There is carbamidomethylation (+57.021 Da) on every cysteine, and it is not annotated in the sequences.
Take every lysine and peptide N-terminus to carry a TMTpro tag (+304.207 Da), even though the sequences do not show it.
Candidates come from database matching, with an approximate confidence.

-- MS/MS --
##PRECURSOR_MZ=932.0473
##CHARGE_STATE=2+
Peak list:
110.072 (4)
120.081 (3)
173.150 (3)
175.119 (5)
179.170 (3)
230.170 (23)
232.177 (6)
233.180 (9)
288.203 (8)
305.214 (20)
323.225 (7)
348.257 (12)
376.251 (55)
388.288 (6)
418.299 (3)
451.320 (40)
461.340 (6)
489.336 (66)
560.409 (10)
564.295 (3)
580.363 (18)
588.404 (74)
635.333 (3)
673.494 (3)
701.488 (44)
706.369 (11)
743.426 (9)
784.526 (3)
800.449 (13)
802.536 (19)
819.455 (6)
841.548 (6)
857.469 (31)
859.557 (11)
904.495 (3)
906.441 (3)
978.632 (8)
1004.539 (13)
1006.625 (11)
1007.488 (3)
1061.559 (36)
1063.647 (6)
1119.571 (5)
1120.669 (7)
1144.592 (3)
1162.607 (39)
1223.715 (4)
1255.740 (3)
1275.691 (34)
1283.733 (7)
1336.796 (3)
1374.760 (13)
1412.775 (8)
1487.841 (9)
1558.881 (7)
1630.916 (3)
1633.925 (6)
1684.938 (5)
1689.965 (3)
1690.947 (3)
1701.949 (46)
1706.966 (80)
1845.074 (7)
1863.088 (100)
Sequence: ALVLTGFGGYEK - 0.99
PTMs: only the fixed ones
Molecular formula: C75[13C]14H141N15[15N]4O23
Mass error: +0.1 ppm
Explained intensity: 72%
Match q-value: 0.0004
From protein: Synaptic vesicle membrane protein VAT-1 homolog isoform X2 (VAT1, A0A9F5IHX6)
Location: 55-66
Observed mass: 1862.080 Da
Peak assignments:
ion	m/z
parent	1863.088
b3	588.404
b2	489.336
b1	376.251
b4	701.488
y1	451.320
y8	1162.607
y7	1061.559
y9	1275.691
y5	857.469
intact tag	305.214
b5	802.536
y2	580.363
y4	800.449
y10	1374.760
y6	1004.539
a1	348.257
b7	1006.625
b6	859.557
a3	560.409
y11	1487.841
y3	743.426
b11	1412.775
a7	978.632
b9	1120.669
b10	1283.733
a2	461.340
b8	1063.647
b6-18	841.548
b5-18	784.526
a10	1255.740
a4	673.494
y8-18	1144.592
imm(F)	120.081

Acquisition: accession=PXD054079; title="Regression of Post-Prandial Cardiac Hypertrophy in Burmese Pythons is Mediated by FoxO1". Biological source: Python bivittatus. Recorded for this sample: material: heart ventricle tissue; mixed: pooled feeding timepoints (TMT multiplex). The digest was prepared with trypsin. Instrument = Q Exactive HF-X. Fragment peaks have been charge-reduced to 1+ wherever their charge could be determined.